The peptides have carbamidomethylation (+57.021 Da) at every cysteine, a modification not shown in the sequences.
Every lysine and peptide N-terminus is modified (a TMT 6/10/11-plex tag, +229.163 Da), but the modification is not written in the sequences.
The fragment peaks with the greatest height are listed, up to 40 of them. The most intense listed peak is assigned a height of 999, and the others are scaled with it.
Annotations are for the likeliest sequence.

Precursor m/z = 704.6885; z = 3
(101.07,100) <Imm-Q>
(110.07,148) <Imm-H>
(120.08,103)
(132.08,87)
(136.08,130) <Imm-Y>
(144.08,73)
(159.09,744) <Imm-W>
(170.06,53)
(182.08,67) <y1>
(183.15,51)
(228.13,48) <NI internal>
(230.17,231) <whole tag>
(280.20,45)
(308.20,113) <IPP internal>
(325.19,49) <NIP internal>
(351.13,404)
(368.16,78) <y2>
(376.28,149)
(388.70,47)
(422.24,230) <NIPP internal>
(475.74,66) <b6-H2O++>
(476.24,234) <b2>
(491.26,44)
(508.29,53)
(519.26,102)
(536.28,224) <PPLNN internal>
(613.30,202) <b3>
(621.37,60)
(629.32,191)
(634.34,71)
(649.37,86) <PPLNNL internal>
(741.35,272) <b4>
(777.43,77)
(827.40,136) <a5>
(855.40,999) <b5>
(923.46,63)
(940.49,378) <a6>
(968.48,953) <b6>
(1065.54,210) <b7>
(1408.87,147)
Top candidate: MDHQNIPPLNNLQWY (prob. 99%)
Molecular formula: C93[13C]4H143N24[15N]O26S
Precursor error: -1.2 ppm
Protein match: Gastrokine-2 (GKN2, Q86XP6)
Protein's organism: Homo sapiens
Peptide ends: one end was not made by the enzyme

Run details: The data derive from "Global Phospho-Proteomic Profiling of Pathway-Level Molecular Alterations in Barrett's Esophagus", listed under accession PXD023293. Source organism: Homo sapiens. Conditions of this sample: material: esophageal biopsy; multiplexed: Barrett's esophagus, paired adjacent normal and non-Barrett's control biopsies. Peptides were produced with trypsin as the protease. Mass spectrometer used: Q Exactive HF-X. The software merged each recognised isotope cluster into one peak at charge 1.